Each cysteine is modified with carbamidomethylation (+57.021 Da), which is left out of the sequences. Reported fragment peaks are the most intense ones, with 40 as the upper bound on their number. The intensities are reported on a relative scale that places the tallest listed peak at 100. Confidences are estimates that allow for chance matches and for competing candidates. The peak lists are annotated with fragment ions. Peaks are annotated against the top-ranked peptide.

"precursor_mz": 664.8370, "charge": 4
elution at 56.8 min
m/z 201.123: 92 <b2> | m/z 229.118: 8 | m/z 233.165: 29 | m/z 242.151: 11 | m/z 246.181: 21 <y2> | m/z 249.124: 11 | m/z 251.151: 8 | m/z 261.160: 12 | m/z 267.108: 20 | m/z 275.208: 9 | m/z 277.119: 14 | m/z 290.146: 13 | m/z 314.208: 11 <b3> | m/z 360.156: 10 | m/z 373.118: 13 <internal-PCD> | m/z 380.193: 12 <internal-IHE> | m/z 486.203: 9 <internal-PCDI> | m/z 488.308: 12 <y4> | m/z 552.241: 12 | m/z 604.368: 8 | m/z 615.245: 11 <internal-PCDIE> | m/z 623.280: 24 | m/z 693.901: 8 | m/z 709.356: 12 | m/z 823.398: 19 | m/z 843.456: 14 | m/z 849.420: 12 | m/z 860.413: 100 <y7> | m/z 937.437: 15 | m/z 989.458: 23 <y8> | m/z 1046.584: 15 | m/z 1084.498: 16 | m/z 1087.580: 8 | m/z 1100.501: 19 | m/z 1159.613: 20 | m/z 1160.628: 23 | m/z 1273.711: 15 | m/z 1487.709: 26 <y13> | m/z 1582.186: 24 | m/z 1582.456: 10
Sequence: SLLFETVIHEPDASKEPCDIEVK
Reliability: 0.90
Also possible: none
Mods: only the fixed ones | Formula: C117H186N28O40S | Precursor error: +3.3 ppm | Intensity explained: 44% | Bond coverage: 7 of 22 | Measured neutral mass: 2655.319 Da
Probable co-eluting peptide: DSNYQLLNSVQQSLEKK, charge 3, m/z 665.34; its peaks: y2 = 275.208; y5 = 604.368; y9 = 1046.584; y10 = 1160.628; y11 = 1273.711

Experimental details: organism=Schistosoma mansoni. Experimental condition: material: esophageal fragment; time: adult, 45 days after mouse infection. Protease used: trypsin.